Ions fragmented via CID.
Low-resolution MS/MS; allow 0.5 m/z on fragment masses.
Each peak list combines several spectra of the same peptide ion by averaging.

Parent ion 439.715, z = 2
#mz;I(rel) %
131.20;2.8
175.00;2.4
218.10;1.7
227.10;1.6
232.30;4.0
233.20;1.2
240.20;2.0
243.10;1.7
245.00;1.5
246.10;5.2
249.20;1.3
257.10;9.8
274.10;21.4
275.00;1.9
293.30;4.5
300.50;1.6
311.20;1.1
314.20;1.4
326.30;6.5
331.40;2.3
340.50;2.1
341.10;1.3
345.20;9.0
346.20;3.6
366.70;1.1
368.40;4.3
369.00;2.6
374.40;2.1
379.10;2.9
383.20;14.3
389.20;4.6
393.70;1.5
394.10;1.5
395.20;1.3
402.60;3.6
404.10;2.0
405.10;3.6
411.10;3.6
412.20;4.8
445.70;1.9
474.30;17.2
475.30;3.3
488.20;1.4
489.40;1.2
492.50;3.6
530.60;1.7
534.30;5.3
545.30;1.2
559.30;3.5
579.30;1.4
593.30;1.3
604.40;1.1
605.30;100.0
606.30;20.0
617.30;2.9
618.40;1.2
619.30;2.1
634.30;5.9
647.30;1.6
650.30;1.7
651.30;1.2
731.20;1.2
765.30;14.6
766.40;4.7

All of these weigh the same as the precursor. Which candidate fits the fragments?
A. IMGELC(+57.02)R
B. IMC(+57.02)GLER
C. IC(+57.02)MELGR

C, peptide IC(+57.02)MELGR. Matched b and y ion counts: 5 for A, 7 for B and 11 for C.

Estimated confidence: 0.99
Explained peaks:
  175.00 y1
  345.20 y3
  474.30 y4
  605.30 y5
  765.30 y6
  383.20 y6²⁺
  274.10 b2
  405.10 b3
  534.30 b4
  257.10 b2-NH3
  246.10 a2
  619.30 a5
  475.30 y4 iso1
  606.30 y5 iso1
  766.40 y6 iso1